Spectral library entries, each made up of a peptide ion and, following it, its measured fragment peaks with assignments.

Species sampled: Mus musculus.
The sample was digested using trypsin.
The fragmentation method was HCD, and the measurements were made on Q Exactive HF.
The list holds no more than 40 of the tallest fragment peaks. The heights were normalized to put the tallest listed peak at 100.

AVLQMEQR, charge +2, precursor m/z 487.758
129.102 = 100,
143.118 = 96 <a(2)>,
175.119 = 59 <y(1)>,
136.076 = 53,
804.403 = 51 <y(6)>,
171.113 = 49 <b(2)>,
147.113 = 47,
563.260 = 41 <y(4)>,
120.081 = 38,
130.086 = 36,
173.129 = 34,
691.319 = 32 <y(5)>,
303.177 = 29 <y(2)>,
201.124 = 23,
242.150 = 22,
169.134 = 18,
156.077 = 18,
591.325 = 15,
131.118 = 14,
229.118 = 14,
185.165 = 14,
674.296 = 14 <y(5)-NH3>,
670.412 = 13,
775.427 = 13,
158.093 = 13 <y(1)-NH3>,
159.077 = 13,
762.345 = 13,
312.156 = 12,
432.219 = 12 <y(3)>,
470.298 = 12,
213.087 = 11,
187.072 = 11,
141.066 = 11,
602.315 = 11,
215.138 = 11,
157.134 = 11,
227.102 = 11,
129.066 = 11,
197.129 = 10,
204.135 = 10
Confidence: very strong

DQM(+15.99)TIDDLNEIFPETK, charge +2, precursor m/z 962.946
474.256 = 100 <y(4)>,
248.161 = 40 <y(2)>,
621.325 = 35 <y(5)>,
244.093 = 32 <b(2)>,
474.166 = 21 <b(4)-H2O>,
391.128 = 17 <b(3)>,
1320.635 = 12 <y(11)>,
587.242 = 11,
249.091 = 11 <internal M(+15.99)T>,
231.080 = 10 <internal M(+15.99)T-H2O>,
328.151 = 9 <internal PET>,
129.102 = 9 <y(1)-H2O>,
492.175 = 9 <b(4)>,
230.150 = 8 <y(2)-H2O>,
227.102 = 8 <internal PE>,
359.193 = 8 <y(3)-H2O>,
456.247 = 8 <y(4)-H2O>,
133.061 = 8,
603.317 = 7,
227.067 = 7 <b(2)-NH3>,
120.081 = 7 <F immonium>,
977.490 = 6 <y(8)>,
327.130 = 6 <b(3)-CH4SO>,
357.177 = 6 <internal LNE>,
226.082 = 6 <b(2)-H2O>,
147.113 = 5 <y(1)>,
457.141 = 5,
439.128 = 5,
863.454 = 4 <y(7)>,
130.087 = 4 <y(1)-NH3>,
438.233 = 4,
377.202 = 4 <y(3)>,
199.108 = 4 <internal PE-CO>,
734.411 = 4 <y(6)>,
374.171 = 4 <internal FPE>,
1090.585 = 4 <y(9)>,
136.076 = 4,
700.317 = 3,
1433.716 = 3 <y(12)>,
175.119 = 3
Confidence: very strong

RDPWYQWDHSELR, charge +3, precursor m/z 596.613
120.081 = 100,
215.139 = 81,
688.362 = 62,
136.076 = 62 <Y immonium>,
159.092 = 43 <W immonium>,
243.134 = 42,
288.203 = 39 <y(2)>,
641.337 = 33 <y(5)>,
555.269 = 29 <b(4)>,
272.135 = 28 <b(2)>,
129.102 = 27,
233.165 = 26,
504.278 = 25 <y(4)>,
175.119 = 24 <y(1)>,
718.328 = 23 <b(5)>,
801.449 = 22,
197.129 = 20,
321.172 = 20 <y(5)^2+>,
846.388 = 20 <b(6)>,
756.367 = 19 <y(6)>,
130.065 = 19,
942.447 = 17 <y(7)>,
372.192 = 17,
948.512 = 15,
275.172 = 14,
264.140 = 14,
690.344 = 14,
225.123 = 13,
386.203 = 13,
258.145 = 13,
147.113 = 13,
631.343 = 11,
527.270 = 10 <a(4)>,
257.160 = 10,
390.203 = 10,
130.086 = 9,
404.215 = 9,
228.135 = 9,
261.159 = 8,
873.464 = 8
Confidence: very strong

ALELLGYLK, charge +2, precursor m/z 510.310
157.134 = 100 <a(2)>,
187.108 = 69,
120.081 = 54,
185.129 = 36 <b(2)>,
480.282 = 28 <y(4)>,
136.076 = 28 <Y immonium>,
260.197 = 26 <y(2)>,
835.492 = 26 <y(7)>,
156.077 = 26,
593.366 = 20 <y(5)>,
129.103 = 20 <y(1)-H2O>,
147.113 = 19 <y(1)>,
706.440 = 18,
199.181 = 17 <internal LL-CO>,
366.214 = 16,
215.103 = 15,
215.139 = 15 <internal LE-CO>,
334.177 = 13 <internal LGY>,
314.172 = 12 <b(3)>,
243.134 = 12 <internal LE>,
233.165 = 11,
130.087 = 11 <y(1)-NH3>,
334.139 = 10,
805.485 = 9,
197.129 = 8,
130.066 = 8,
423.261 = 8 <y(3)>,
159.092 = 7,
201.124 = 7,
591.385 = 7,
227.176 = 7 <internal LL>,
817.475 = 6 <y(7)-H2O>,
142.086 = 6,
127.087 = 6,
169.098 = 6,
175.119 = 6,
395.229 = 6,
249.160 = 6,
217.134 = 6,
286.140 = 5
Confidence: very strong